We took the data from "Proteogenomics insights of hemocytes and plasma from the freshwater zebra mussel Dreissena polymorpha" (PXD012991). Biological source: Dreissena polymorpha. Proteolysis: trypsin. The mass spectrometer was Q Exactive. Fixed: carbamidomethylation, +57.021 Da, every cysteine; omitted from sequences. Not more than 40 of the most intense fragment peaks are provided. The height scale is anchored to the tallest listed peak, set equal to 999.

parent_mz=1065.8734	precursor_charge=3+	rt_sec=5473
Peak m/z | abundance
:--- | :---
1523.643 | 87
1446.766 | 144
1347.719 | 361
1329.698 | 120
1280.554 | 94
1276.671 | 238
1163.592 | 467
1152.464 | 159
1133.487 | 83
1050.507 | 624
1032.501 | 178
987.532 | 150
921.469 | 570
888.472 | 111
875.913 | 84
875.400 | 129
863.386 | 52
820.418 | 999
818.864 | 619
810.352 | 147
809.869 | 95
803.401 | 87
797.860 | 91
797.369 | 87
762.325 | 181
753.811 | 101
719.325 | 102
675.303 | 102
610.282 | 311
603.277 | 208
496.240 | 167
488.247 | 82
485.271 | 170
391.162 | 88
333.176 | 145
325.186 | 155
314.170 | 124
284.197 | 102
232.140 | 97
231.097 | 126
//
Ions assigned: y3 +DAK 333.176, y4 +Y 496.240, y5 +N 610.282, y7 +PI 820.418, y8 +T 921.469, y9 +E 1050.507, y10 +L 1163.592, y11 +L 1276.671, y12 +A 1347.719, y13 +V 1446.766, b3 +AEL 314.170, b4 +K[Carbamyl] 485.271, b7 +CET 875.400, b10 +SGN 1133.487, b11 +F 1280.554, b13 +EN 1523.643, b13^2+ 762.325, b14^2+ +L 818.864, y7-NH3 803.401, y9-H2O 1032.501, y12-H2O 1329.698, b13-NH3^2+ 753.811, b14-H2O^2+ 809.869, b14-NH3^2+ 810.352, int(ET) 231.097, int(LVA) 284.197, int(PIN) 325.186, int(NFE) 391.162, int(PINY) 488.247, int(PINYD) 603.277
Rank 1: AELK[Carbamyl]CETSGNFENLLVALLETPINYDAK 0.90
Calculated mass: 3194.5805 Da | Share of listed intensity explained: 87% | Bonds covered: 17 of 27 | Neutral mass: 3194.598 Da